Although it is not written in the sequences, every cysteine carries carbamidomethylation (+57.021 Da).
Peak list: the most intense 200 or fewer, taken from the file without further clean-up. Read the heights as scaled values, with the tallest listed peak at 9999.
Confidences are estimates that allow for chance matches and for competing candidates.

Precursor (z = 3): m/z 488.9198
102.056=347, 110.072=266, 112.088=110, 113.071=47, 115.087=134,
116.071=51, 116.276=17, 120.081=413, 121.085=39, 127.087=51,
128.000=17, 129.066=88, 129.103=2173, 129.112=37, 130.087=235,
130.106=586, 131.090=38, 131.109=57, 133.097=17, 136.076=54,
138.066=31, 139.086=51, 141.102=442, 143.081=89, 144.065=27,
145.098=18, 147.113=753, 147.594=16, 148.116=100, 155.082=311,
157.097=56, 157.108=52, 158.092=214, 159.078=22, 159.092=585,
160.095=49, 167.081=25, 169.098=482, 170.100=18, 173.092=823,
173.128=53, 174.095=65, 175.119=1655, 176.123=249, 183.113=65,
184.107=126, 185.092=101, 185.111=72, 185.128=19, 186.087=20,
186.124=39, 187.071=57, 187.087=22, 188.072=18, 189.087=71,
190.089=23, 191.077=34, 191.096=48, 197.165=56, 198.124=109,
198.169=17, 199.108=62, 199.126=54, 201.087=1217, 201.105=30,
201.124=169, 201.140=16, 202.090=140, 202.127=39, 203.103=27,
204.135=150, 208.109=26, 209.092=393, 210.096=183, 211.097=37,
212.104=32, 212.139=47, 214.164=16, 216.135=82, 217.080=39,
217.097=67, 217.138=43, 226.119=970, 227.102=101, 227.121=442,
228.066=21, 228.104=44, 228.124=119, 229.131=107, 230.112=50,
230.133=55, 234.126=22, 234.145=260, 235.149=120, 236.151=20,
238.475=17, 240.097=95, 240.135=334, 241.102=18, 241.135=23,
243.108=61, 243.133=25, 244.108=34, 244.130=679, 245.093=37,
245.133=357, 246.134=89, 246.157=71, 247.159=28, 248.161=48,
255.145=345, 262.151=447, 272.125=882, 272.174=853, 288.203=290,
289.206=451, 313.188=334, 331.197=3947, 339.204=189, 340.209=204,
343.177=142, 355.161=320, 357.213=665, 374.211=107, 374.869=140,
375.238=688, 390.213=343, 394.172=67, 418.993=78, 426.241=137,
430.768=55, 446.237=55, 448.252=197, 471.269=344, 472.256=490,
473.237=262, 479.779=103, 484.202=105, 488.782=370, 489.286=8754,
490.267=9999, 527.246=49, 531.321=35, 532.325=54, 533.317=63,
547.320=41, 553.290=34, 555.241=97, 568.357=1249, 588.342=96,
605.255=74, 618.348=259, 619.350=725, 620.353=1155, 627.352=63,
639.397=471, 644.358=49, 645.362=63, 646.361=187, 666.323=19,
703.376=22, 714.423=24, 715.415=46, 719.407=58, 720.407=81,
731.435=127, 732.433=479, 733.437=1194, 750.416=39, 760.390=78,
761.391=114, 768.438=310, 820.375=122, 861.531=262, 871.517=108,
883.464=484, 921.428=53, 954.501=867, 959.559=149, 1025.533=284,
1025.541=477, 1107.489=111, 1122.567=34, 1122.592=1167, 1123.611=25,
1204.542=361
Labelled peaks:
175.119	y1
272.174	y2
568.357	y5
639.397	y6
768.438	y7
883.464	y8
954.501	y9
1025.541	y10
1122.592	y11
201.087	b2
272.125	b3
157.108	y1-H2O
158.092	y1-NH3
255.145	y2-NH3
553.290	y11-NH3++
173.092	a2
244.130	a3
240.135	int. AAP
355.161	int. PAAD
484.202	int. PAADE
555.241	int. PAADEA
102.056	imm E
112.088	imm R-NH3
174.095	a2 M+1
176.123	y1 M+1
Putative peptide: AEAAPAADEAPAKPR
Conf.: almost certain, 99%
Other possibilities: n/a
Intensity explained: 22%
Protein: RNA helicase (cshA, A0ABY3Z3Z7)
Protein's organism: Streptomyces rimosus
Stretches of unproven order: A1-E2, P11-K13

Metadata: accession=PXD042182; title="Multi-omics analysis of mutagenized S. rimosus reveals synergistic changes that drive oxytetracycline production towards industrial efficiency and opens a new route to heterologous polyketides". Derived from Streptomyces rimosus subsp. rimosus. Sample details: material: cells. Protease for the digest: trypsin. MS/MS acquired on Q Exactive HF. The peak lists were processed by MaxQuant, which moves fragments of known charge to their 1+ m/z.